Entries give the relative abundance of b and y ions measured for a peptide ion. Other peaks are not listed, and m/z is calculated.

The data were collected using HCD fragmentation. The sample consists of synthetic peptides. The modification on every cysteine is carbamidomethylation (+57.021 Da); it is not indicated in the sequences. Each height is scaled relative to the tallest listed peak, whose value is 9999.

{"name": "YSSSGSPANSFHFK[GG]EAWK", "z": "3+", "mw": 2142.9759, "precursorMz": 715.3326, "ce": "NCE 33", "Mz": [147.113,251.103,333.192,404.229,533.272,647.322,704.344,739.862,775.410,788.389,831.905,860.416,903.932,922.478,947.448,990.964,1059.537,1206.605,1293.637,1407.680,1478.718,1575.770], "y": [3798,3501,3200,1600,1400,800,2099,1500,2700,9999,1700,1999,1600,2800,2800,1300,3100,900,1800,1400,600,900], "assignment": ["y1","b2","y2","y3","y4","y9 2+","y10 2+","y11 2+","y5","y12 2+","y13 2+","y14 2+","y15 2+","y6","y16 2+","y17 2+","y7","y8","y9","y10","y11","y12"]}

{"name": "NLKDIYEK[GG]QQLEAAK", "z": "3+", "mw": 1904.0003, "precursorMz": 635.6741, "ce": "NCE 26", "Mz": [147.113,218.150,228.134,289.187,356.229,374.205,394.219,418.230,471.256,515.288,531.314,559.796,579.809,584.340,623.825,659.372,661.341,687.854,717.883,744.396,747.404,775.396,787.431,808.918,839.444,844.436,876.446,879.955,895.986,1029.569,1118.584,1158.611], "y": [3300,2600,2500,4399,600,200,1000,4099,2500,6699,6000,2700,1999,5600,1899,8998,3200,1700,1500,1300,3899,2800,8798,1100,9999,1300,4699,1200,2099,1899,700,900], "assignment": ["y1","y2","b2","y3","b3","b6 2+","y7 2+","y4","b4","y8 2+","y5","b8 2+","y9 2+","b5","b9 2+","y6","y10 2+","b10 2+","y11 2+","b11 2+","b6","y12 2+","y7","b12 2+","y13 2+","b13 2+","b7","b14 2+","y14 2+","y8","b8","y9"]}

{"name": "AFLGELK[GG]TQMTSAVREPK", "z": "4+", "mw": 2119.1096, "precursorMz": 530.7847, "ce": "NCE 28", "Mz": [147.113,219.113,244.166,332.197,393.727,416.552,444.251,497.265,509.771,529.309,534.959,573.800,577.973,596.981,624.324,628.378,634.675,683.698,699.415,745.393,746.877,786.447,801.935,866.457,873.483,887.495,894.967,1018.535], "y": [900,5400,2600,600,300,400,1100,600,2400,500,1899,1400,1100,6699,5000,500,9999,800,700,3999,700,1400,2400,1300,400,1200,3200,500], "assignment": ["y1","b2","y2","b3","y7 2+","y11 3+","y8 2+","y12 3+","y9 2+","y4","y13 3+","y10 2+","y14 3+","y15 3+","y11 2+","y5","y16 3+","y17 3+","y6","y12 2+","b13 2+","y7","y13 2+","y14 2+","b7","y8","y15 2+","y9"]}

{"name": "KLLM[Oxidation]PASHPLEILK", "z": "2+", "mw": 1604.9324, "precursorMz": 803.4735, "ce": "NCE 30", "Mz": [147.113,242.186,260.197,355.270,373.281,447.747,502.306,552.815,615.408,617.337,626.342,673.879,682.884,712.460,730.421,739.426,849.519,894.487,936.551,1007.588,1104.623,1233.666,1251.677,1364.761], "y": [1892,1081,2433,1892,1621,810,2433,3242,270,9999,540,5405,1081,4055,1892,1351,810,2433,1081,270,8920,540,1081,540], "assignment": ["y1","b2","y2","b3","y3","b8 2+","b4","b10 2+","y5","b11 2+","y11 2+","b12 2+","y12 2+","y6","b13 2+","y13 2+","y7","b8","y8","y9","b10","b11","y11","y12"]}

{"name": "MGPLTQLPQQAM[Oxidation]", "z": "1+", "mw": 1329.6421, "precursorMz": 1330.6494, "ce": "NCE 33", "Mz": [166.053,237.090,286.122,365.149,399.206,493.208,500.254,590.260,628.312,703.344,741.396,966.508], "y": [900,500,800,1700,500,400,600,9999,900,1300,1200,100], "assignment": ["y1","y2","b3","y3","b4","y4","b5","y5","b6","y6","b7","b9"]}

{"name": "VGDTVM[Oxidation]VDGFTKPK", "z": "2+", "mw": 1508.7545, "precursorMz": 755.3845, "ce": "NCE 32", "Mz": [147.113,157.097,244.166,272.124,372.261,373.172,472.240,473.308,519.768,569.302,619.276,619.826,677.398,705.850,718.344,792.425,833.371,891.493,1038.529,1137.597], "y": [2099,900,9999,3501,2300,5800,1200,1800,1999,1300,1200,800,5297,2099,800,6498,500,6498,8500,2099], "assignment": ["y1","b2","y2","b3","y3","b4","b5","y4","y9 2+","y10 2+","b6","y11 2+","y6","y13 2+","b7","y7","b8","y8","y9","y10"]}